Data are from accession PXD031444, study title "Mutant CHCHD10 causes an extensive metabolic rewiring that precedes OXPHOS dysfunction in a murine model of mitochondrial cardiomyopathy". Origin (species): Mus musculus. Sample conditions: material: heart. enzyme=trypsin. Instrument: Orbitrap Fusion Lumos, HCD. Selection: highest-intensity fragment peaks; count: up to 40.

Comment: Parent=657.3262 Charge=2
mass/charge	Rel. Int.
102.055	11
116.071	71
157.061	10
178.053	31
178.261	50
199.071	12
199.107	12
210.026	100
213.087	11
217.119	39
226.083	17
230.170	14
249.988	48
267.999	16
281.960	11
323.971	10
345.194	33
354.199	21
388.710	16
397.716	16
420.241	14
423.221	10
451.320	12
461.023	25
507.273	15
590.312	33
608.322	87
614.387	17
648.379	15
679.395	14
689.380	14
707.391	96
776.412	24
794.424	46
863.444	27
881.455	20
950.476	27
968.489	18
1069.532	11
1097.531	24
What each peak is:
y1 116.07
y2 217.12
b1 420.24
b2 507.27
b3 608.32
b4 707.39
b5 794.42
b6 881.46
b7 968.49
b8 1097.53
y2-H2O 199.11
b3-H2O 590.31
b4-H2O 689.38
b5-H2O 776.41
b6-H2O 863.44
b7-H2O 950.48
a4 679.40
a8 1069.53
imm(E) 102.06
Peptide call: [TMTpro]-DSTVSSSETP - 99%
PTMs: a TMTpro tag on the N-terminus
Monoisotopic mass: 1312.6319 Da
Precursor error: +4.5 ppm
Share of listed intensity explained: 55%
Protein's organism: Mus musculus
Neutral mass: 1312.638 Da